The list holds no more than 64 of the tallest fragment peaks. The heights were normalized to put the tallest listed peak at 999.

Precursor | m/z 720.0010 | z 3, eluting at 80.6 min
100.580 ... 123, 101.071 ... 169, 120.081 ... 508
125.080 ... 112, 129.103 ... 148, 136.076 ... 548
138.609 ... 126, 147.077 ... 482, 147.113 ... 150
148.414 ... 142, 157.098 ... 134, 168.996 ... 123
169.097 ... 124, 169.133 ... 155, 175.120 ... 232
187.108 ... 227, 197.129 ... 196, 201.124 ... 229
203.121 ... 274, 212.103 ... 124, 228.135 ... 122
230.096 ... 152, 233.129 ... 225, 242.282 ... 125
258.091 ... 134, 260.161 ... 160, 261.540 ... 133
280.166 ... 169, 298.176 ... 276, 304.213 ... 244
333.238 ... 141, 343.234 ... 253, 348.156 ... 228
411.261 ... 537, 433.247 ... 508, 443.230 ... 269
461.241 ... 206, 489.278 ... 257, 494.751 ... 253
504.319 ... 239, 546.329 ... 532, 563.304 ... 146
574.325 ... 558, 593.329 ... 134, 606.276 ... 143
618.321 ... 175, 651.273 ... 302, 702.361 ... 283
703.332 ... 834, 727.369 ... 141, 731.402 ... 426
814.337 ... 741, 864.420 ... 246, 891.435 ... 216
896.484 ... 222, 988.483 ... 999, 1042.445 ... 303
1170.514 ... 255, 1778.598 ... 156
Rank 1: YRTDDYLDQPC[+57.0215]LETVNR
Probability: 0.99
Close rivals: -
Mods: carbamidomethylation on C11
Monoisotopic mass: 2156.9797 Da
Matched intensity: 31%
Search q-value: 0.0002
Measured neutral mass: 2156.981 Da
Peptide ends: one end was not made by the enzyme
Residues the ladder does not order: Y1-D5, L7-D8, T14-N16
Ion assignments: 101.071 = Imm-Q, 136.076 = Imm-Y, 175.120 = y1, 489.278 = y4, 494.751 = y8 2+, 618.321 = y5, 651.273 = b5, 731.402 = y6, 814.337 = b6, 891.435 = y7, 988.483 = y8, 1042.445 = b8, 1170.514 = b9

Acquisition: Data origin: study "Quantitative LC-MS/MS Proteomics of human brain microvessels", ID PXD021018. Sample organism: Homo sapiens. Label-free quantitative proteomics of microvessels isolated from human brain samples to measure drug-metabolizing enzymes, transporters and other proteins for use in physiologically based pharmacokinetic models. The samples are individual donor brains. Digestion protease: trypsin. MS2 spectra: HCD, acquired on Q Exactive HF.